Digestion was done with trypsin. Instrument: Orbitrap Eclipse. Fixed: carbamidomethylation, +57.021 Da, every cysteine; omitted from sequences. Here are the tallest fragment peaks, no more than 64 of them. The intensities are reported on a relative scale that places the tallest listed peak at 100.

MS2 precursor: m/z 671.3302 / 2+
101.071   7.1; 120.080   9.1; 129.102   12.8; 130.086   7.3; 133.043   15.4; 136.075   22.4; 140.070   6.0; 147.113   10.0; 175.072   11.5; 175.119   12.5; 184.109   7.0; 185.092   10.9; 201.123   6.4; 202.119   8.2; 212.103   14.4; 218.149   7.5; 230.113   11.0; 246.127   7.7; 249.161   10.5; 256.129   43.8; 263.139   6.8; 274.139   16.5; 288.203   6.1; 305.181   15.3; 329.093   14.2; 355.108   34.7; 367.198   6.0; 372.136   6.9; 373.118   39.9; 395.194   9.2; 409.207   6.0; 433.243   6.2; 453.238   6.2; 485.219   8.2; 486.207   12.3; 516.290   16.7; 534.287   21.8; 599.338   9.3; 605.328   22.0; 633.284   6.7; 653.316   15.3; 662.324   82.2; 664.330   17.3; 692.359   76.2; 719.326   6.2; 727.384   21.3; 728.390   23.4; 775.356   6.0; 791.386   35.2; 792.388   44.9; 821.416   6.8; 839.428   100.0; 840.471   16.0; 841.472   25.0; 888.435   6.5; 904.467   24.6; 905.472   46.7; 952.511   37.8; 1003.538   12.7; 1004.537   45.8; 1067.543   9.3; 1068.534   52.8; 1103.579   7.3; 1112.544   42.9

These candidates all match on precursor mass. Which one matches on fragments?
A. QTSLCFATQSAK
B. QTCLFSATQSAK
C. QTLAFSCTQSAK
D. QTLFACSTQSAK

QTCLFSATQSAK, choice B. Matched ions (b and y): 8 for A, 11 for B, 7 for C and 7 for D.

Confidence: 0.99
Peak assignments: 101.07 -> a1, 120.08 -> Imm-F, 129.10 -> y1-H2O, 130.09 -> y1-NH3, 133.04 -> Imm-C(cam), 147.11 -> y1, 201.12 -> y2-NH3, 202.12 -> a2, 212.10 -> b2-H2O, 218.15 -> y2, 230.11 -> b2, 305.18 -> y3, 372.14 -> b3-H2O, 373.12 -> b3-NH3, 433.24 -> y4, 485.22 -> b4-H2O, 486.21 -> b4-NH3, 534.29 -> y5, 605.33 -> y6, 662.32 -> precursor-H2O^2, 692.36 -> y7, 719.33 -> b6-H2O, 821.42 -> y8-H2O, 839.43 -> y8, 952.51 -> y9, 1112.54 -> y10